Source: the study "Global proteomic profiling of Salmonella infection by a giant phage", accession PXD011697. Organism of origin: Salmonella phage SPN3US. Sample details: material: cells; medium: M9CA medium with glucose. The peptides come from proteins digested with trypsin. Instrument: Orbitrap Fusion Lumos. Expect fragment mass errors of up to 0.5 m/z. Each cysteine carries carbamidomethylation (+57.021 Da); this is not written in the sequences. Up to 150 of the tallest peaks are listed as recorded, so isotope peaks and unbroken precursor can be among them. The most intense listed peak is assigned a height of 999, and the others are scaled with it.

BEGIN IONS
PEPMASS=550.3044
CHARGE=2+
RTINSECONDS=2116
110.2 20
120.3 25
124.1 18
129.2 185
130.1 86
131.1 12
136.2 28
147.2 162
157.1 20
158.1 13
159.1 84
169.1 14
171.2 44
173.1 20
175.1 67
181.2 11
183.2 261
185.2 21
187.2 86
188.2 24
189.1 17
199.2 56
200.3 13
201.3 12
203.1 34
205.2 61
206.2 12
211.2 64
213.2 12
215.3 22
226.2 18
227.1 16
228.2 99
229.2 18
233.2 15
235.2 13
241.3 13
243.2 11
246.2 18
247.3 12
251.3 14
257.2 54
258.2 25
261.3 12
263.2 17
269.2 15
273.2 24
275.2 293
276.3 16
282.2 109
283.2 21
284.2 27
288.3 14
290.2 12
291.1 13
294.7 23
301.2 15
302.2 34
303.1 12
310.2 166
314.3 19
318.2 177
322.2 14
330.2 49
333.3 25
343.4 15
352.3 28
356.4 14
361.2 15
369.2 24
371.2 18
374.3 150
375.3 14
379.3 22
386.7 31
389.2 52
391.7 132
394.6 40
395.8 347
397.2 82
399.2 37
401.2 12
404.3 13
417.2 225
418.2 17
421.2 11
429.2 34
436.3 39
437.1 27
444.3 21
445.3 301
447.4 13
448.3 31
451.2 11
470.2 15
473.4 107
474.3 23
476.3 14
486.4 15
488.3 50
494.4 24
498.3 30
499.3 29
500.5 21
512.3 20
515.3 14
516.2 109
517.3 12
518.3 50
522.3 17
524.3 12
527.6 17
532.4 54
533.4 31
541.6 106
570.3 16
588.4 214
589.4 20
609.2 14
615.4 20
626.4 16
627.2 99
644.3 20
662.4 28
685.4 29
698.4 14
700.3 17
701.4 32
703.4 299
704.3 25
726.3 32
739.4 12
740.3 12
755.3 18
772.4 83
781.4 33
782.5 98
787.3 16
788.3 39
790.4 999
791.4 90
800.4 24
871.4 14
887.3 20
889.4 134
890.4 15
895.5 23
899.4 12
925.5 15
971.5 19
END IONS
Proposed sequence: (pyro)-QVVSDDVVKK
Estimated confidence: almost certain, 99%
Theoretical neutral mass: 1098.5921 Da
Mass error: +2.0 ppm
Share of listed intensity explained: 56%
Bond coverage: 8 of 9
Residues whose order the peaks leave open: Q1-V2
Peak labels: 129.2 y1-H2O | 147.2 y1 | 183.2 a2 | 211.2 b2 | 257.2 y2-H2O | 275.2 y2 | 282.2 a3 | 294.7 y5^2 | 310.2 b3 | 369.2 a4 | 374.3 y3 | 375.3 y3 isotope | 395.8 y7^2 | 397.2 b4 | 445.3 y8^2 | 473.4 y4 | 474.3 y4 isotope | 512.3 b5 | 541.6 precursor-H2O^2 | 588.4 y5 | 589.4 y5 isotope | 627.2 b6 | 685.4 y6-H2O | 703.4 y6 | 704.3 y6 isotope | 726.3 b7 | 772.4 y7-H2O | 790.4 y7 | 791.4 y7 isotope | 889.4 y8 | 890.4 y8 isotope